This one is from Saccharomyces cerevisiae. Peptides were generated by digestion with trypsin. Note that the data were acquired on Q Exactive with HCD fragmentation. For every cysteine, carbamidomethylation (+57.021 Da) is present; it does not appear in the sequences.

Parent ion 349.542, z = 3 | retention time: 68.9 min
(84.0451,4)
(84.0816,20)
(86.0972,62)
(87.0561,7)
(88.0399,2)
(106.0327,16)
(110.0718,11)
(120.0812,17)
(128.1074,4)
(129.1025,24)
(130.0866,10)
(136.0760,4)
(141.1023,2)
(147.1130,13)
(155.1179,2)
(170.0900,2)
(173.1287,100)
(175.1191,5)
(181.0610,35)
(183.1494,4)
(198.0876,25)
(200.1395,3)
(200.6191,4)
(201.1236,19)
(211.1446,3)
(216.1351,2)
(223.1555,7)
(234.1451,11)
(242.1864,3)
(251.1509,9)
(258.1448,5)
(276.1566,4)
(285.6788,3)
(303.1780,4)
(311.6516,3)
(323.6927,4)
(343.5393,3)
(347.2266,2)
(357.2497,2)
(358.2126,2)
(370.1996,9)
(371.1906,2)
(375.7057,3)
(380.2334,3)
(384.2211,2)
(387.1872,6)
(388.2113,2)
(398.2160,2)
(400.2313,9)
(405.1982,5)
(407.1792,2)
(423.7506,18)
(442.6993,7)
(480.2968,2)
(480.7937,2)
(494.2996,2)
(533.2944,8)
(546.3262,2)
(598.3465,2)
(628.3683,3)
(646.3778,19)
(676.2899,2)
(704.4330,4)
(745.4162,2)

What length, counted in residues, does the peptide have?
A total of 9 residues.

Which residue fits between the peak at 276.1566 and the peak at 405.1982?
Between the peaks lies a gap of 129.0416, matching glutamate (E), for which the residue mass is 129.0426.

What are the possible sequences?
* SLSILKEEK | 99%

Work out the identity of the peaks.
84.05 = Imm-E-H2O, 84.08 = Imm-K-NH3, 86.10 = Imm-L/I, 129.10 = y_1-H2O, 130.09 = y_1-NH3, 147.11 = y_1, 173.13 = a_2, 201.12 = b_2, 242.19 = internal LK, 258.14 = y_2-H2O, 276.16 = y_2, 323.69 = y_5^2, 343.54 = prec-H2O^3, 380.23 = y_6^2, 387.19 = y_3-H2O, 405.20 = y_3, 423.75 = y_7^2, 480.30 = y_8^2, 480.79 = y_8^2 isotope, 533.29 = y_4, 628.37 = y_5-H2O, 646.38 = y_5

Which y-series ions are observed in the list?
y1, y2, y3, y4, y5, y6, y7 and y8.

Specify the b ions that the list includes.
b2.